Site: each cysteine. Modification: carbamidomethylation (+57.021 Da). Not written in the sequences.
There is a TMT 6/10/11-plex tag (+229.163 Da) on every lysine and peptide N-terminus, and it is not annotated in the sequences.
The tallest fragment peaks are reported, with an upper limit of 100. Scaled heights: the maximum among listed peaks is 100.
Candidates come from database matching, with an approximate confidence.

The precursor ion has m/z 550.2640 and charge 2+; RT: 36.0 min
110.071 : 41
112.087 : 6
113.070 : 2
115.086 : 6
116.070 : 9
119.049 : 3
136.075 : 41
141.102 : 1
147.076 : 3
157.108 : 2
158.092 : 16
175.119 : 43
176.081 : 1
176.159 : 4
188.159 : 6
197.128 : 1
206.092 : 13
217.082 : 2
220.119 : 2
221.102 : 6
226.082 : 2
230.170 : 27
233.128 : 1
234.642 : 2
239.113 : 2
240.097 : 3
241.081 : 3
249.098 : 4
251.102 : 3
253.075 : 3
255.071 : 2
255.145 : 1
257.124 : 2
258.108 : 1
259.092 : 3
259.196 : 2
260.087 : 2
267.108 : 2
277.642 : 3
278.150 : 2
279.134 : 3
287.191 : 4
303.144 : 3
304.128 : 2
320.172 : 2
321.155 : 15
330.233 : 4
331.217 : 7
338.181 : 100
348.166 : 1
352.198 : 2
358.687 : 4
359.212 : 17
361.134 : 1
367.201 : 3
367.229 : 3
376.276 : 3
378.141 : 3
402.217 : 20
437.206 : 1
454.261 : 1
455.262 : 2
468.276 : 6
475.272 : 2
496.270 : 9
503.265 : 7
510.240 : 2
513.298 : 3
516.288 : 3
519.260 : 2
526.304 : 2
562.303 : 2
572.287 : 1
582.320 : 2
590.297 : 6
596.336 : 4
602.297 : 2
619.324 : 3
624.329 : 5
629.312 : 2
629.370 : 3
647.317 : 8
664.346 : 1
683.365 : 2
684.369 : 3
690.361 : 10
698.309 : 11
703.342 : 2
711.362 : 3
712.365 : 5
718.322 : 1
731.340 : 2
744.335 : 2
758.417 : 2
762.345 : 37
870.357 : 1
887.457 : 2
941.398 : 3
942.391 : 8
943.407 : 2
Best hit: GDTSGDYR
P(correct): 99%
Also possible: none
PTMs: only the fixed ones | Precursor error: -0.9 ppm | Matched intensity: 56% | Cleavages seen: 7 of 7 | Observed mass: 1098.513 Da
Fragment annotation: R-NH3 immonium = 112.09 | Y immonium = 136.08 | y1-H2O = 157.11 | y1-NH3 = 158.09 | y1 = 175.12 | internal DT = 217.08 | whole tag = 230.17 | a1 = 259.20 | internal SGD = 260.09 | b1 = 287.19 | y2-H2O = 320.17 | y2-NH3 = 321.16 | y2 = 338.18 | internal DTSG = 361.13 | b2 = 402.22 | a3 = 475.27 | b3 = 503.27 | a4 = 562.30 | b4-H2O = 572.29 | b4 = 590.30 | a5 = 619.32 | b5-H2O = 629.31 | b5 = 647.32 | y6 = 698.31 | b6-H2O = 744.34 | b6 = 762.35
Probable co-eluting peptide: EHQHEEIQNVR (3+), giving b2 = 496.27 | y4 = 516.29 | b3 = 624.33 | y5 = 629.37 | y6 = 758.42 | y7 = 887.46

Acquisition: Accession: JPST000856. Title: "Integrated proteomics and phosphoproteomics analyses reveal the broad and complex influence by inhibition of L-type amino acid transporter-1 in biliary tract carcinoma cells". The sample was sourced from Homo sapiens. Proteolysis: trypsin. Instrument used: Q Exactive.